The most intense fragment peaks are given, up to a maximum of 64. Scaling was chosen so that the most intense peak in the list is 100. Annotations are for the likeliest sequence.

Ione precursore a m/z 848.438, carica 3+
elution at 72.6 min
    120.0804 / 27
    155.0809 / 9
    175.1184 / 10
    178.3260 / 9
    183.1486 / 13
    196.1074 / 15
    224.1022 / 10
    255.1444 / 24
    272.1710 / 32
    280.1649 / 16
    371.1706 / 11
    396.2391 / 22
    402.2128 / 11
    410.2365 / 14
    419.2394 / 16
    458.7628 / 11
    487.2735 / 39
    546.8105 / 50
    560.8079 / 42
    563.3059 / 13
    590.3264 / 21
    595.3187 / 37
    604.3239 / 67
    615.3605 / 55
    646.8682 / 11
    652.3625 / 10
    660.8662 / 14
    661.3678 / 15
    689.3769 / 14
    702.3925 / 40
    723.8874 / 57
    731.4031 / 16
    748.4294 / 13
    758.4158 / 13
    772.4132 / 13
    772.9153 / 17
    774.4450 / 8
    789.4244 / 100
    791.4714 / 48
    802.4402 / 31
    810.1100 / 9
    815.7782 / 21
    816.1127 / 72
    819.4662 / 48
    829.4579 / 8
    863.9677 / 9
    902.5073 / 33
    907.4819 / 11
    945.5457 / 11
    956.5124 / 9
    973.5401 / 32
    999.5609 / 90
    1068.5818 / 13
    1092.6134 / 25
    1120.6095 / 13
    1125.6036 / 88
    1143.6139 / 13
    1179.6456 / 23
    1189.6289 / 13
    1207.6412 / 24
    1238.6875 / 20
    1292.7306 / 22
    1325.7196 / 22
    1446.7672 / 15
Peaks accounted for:
789.4244  y7
999.5609  y9
1125.6036  y11-H3PO4
604.3239  b10²⁺
723.8874  b13-H3PO4²⁺
615.3605  y5
791.4714  a6
819.4662  b6
560.8079  b9²⁺
702.3925  y6
487.2735  b8²⁺
595.3187  b10-H2O²⁺
902.5073  y8
973.5401  b8
272.1710  y2
802.4402  b6-NH3
120.0804  F immonium
1092.6134  a9
1207.6412  b10
255.1444  y2-NH3
1179.6456  a10
1325.7196  y13-H3PO4
815.7782  precursor-H3PO4³⁺
1238.6875  y12-H3PO4
419.2394  y3
731.4031  b5-NH3
661.3678  b11²⁺ iso1
1446.7672  b13-H3PO4
689.3769  b12²⁺
410.2365  b6²⁺
660.8662  b11²⁺
1068.5818  y10-H3PO4
748.4294  b5
563.3059  y11-H3PO4²⁺
1120.6095  b9
1189.6289  b10-H2O
402.2128  y3-NH3
945.5457  a8
458.7628  b7²⁺
175.1184  y1
155.0809  int PG
956.5124  b8-NH3
Leading candidate: (tmt)-RTFGGAPGFSLGS(ph)PLSSPVFPR (0.99)
Chemical formula: C111[13C]4H177N29[15N]O33P
Matched intensity: 77%
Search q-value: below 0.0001
Source protein: Desmin (Des, P31001)
Protein's organism: Mus musculus
Order not fixed by the main ion series: R1-G5, P18-V19

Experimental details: Sample species: Mus musculus. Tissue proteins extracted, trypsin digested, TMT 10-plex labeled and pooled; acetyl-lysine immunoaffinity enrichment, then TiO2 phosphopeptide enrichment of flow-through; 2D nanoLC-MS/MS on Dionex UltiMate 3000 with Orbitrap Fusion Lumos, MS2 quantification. The sample: strain: C57BL/6J; material: quadriceps muscle; extract: TiO2 phosphopeptide enrichment (acetyl-lysine flow-through); sex: female; mixed groups: young, aged, aged + Corylin, pooled reference. Digestion: trypsin. Recorded on Orbitrap Fusion Lumos.